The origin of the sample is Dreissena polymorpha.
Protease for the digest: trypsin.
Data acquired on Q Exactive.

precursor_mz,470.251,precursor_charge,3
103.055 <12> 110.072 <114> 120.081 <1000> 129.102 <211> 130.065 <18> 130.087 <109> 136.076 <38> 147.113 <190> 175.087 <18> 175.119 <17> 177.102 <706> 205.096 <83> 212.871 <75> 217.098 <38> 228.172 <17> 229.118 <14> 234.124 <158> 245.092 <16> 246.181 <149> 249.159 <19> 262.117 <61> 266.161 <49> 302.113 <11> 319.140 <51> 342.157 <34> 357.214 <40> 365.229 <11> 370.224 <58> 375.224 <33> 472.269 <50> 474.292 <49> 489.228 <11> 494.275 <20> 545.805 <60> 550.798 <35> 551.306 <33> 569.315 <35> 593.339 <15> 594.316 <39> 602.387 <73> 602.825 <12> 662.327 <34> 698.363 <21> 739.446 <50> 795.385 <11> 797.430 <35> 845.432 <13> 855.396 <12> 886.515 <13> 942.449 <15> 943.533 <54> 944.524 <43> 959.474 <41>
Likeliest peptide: GFNFGFHKVEVK
Confidence in the match: confident
PTMs: none | Elemental formula: C68H97N17O16 | Calculated mass: 1407.7299 Da | Matched intensity: 85% | Cleavages seen: 10 of 11 | Taxon: Dreissena polymorpha | Measured neutral mass: 1407.731 Da
Ions assigned:
110.07,H immonium
120.08,F immonium
129.10,y1-18
130.09,y1-17
147.11,y1
177.10,a2
205.10,b2
228.17,y2-18
229.12,int. VE
234.12,int. FN-28
246.18,y2
262.12,int. FN
266.16,int. HK
302.11,b3-17
319.14,b3
342.16,int. GFH
357.21,y3-18
365.23,int. HKV
370.22,y6^2
375.22,y3
472.27,y8^2
474.29,y4
494.28,int. HKVE
545.81,y9^2
594.32,y10-17^2
602.39,y5
602.83,y10^2
739.45,y6
886.52,y7
943.53,y8